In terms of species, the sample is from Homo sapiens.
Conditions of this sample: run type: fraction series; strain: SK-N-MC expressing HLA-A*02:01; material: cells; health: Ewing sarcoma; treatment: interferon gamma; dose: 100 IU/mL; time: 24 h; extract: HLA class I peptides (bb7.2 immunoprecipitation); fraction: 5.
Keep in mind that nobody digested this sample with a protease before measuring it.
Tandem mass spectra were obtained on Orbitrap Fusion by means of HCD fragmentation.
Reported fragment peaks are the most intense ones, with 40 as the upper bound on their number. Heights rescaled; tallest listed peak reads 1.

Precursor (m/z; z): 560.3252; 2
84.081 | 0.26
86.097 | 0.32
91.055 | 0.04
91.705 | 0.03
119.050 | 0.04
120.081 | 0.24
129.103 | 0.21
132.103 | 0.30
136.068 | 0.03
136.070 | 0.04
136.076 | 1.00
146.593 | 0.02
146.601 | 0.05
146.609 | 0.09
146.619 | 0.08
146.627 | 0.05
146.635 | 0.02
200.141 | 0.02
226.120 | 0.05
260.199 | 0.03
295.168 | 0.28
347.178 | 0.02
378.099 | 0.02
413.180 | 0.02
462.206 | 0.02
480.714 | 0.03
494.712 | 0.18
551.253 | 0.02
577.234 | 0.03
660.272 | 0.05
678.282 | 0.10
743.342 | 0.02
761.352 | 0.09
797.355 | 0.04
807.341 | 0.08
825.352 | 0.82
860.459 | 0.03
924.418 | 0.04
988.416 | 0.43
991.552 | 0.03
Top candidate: KNIELFDKL - 0.90
Modifications: none; Formula: C52H86N12O15; Calculated mass: 1118.6336 Da; Precursor error: +2.0 ppm; Bond coverage: 3 of 8; Measured neutral mass: 1118.636 Da
Explained peaks: y1 132.103 | y2 260.199 | y8 991.552 | b7 860.459 | b2-NH3 226.120 | imm K-NH3 84.081 | imm L/I 86.097 | imm F 120.081